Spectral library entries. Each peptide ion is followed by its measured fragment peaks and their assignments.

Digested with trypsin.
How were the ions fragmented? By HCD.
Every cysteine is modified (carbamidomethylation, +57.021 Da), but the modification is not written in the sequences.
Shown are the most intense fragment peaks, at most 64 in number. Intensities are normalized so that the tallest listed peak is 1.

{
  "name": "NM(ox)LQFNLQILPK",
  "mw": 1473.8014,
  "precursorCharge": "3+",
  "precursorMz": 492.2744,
  "mz_array": [101.071,110.072,115.076,120.081,123.081,129.102,130.087,131.118,136.076,143.118,147.113,155.118,159.092,169.086,170.092,175.119,181.061,183.113,183.149,198.087,201.123,211.144,214.155,217.097,224.140,226.155,228.134,231.113,233.165,235.108,242.150,244.166,245.059,253.093,262.086,262.119,290.695,294.146,311.172,318.181,330.182,337.223,340.126,355.235,357.250,358.143,375.170,380.193,390.178,392.196,470.334,479.224,486.237,503.229,520.187,580.381,581.367,598.395,626.293,650.296,711.479,754.828,764.338,814.443],
  "intensity_array": [0.069,0.148,0.032,0.792,0.098,0.240,0.122,0.030,0.256,0.028,0.241,0.089,0.062,0.062,0.064,0.099,0.136,0.138,0.110,0.066,0.028,0.078,0.063,0.030,0.060,0.196,0.056,0.037,0.033,0.029,0.193,1.000,0.069,0.105,0.601,0.030,0.029,0.027,0.097,0.064,0.066,0.038,0.033,0.117,0.159,0.028,0.249,0.083,0.031,0.145,0.174,0.028,0.027,0.297,0.028,0.033,0.114,0.142,0.084,0.097,0.066,0.099,0.028,0.032],
  "label": ["Imm-Q","","","Imm-F","","y1-18","y1-17","","","","y1","","","","","","","","internal LP-28","b2-64","","internal LP","internal LQ-28","","","y2-18","internal NL","","","","internal LQ","y2","b2-17","","b2","internal FN","","","b3-64","","","","","internal LQI","y3","b3-17","b3","","internal QFN","","y4","","","b4","","","y5-17","y5","","b5","y6","","b6",""]
}
P(correct): 99%

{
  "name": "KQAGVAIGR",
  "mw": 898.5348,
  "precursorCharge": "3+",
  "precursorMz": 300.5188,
  "mz_array": [100.051,110.072,112.087,115.087,116.071,129.103,130.087,133.043,133.086,139.087,141.102,147.113,155.118,157.134,158.093,172.108,173.092,175.119,182.129,183.150,185.129,198.088,200.103,200.140,214.119,215.114,217.017,222.124,226.155,228.135,232.141,239.150,240.135,243.146,244.166,257.125,257.161,265.130,273.167,274.188,281.197,282.052,282.157,283.140,283.176,310.188,311.172,328.199,345.225,350.183,356.193,368.193,373.220,373.256,381.225,385.220,398.277,404.196,416.262,456.294,467.262,484.288,503.264,555.328],
  "intensity_array": [0.059,0.140,0.080,0.065,0.082,0.407,0.091,0.051,0.112,0.039,0.178,0.133,0.068,0.247,0.184,0.116,0.063,0.469,0.039,0.122,0.042,0.051,0.074,0.043,0.091,0.272,0.109,0.041,0.039,0.048,1.000,0.060,0.103,0.089,0.190,0.079,0.083,0.238,0.042,0.116,0.077,0.067,0.063,0.099,0.123,0.071,0.074,0.183,0.678,0.042,0.052,0.102,0.043,0.065,0.049,0.261,0.094,0.121,0.588,0.060,0.041,0.235,0.052,0.065],
  "label": ["","","Imm-R-17","","","","","","","","","","","internal AI-28","y1-17","internal QA-28","","y1","","","internal AI","","internal QA","","","y2-17","","","","internal AGV","y2","b2-18","b2-17","","","internal QAG","b2","","","","","","","","","b3-18","b3-17","b3","y3","","internal QAGV","b4-17","","","","b4","","","y4","a5","b5-17","b5","","b6"]
}
P(correct): 99%

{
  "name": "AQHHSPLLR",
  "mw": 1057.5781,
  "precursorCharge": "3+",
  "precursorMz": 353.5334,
  "mz_array": [110.072,115.087,120.081,129.103,130.087,136.076,141.102,147.113,157.134,158.093,166.050,166.061,175.119,183.077,183.150,187.145,199.181,200.104,211.144,215.403,215.418,215.427,215.437,215.446,220.120,221.104,225.099,226.119,248.115,249.098,249.674,254.125,258.099,271.177,275.126,288.203,294.148,306.120,314.137,317.670,336.167,337.151,338.182,361.718,386.214,401.287,409.220,446.227,457.252,462.231,481.316,498.341,508.290,520.253,529.299,537.279,567.364,574.314,585.373,593.298,595.358,634.332,704.425,722.434],
  "intensity_array": [1.000,0.049,0.292,0.469,0.110,0.128,0.043,0.146,0.103,0.164,0.128,0.048,0.708,0.152,0.085,0.175,0.044,0.044,0.129,0.236,0.186,0.122,0.087,0.061,0.095,0.105,0.333,0.250,0.108,0.142,0.130,0.077,0.155,0.125,0.214,0.356,0.048,0.116,0.122,0.082,0.108,0.089,0.045,0.049,0.045,0.340,0.314,0.090,0.148,0.087,0.048,0.751,0.101,0.083,0.097,0.311,0.047,0.098,0.501,0.091,0.047,0.092,0.069,0.330],
  "label": ["Imm-H","","","","","","","","","y1-17","","","y1","b2-17","internal PL-28","","","b2","internal PL","","","","","","","","internal HS","","","","y4^2","","","y2-17","internal HH","y2","","","","","","","","y6^2","","y3","","","","","y4-17","y4","","","","","y5-18","","y5","","","","y6-18","y6"]
}
P(correct): 99%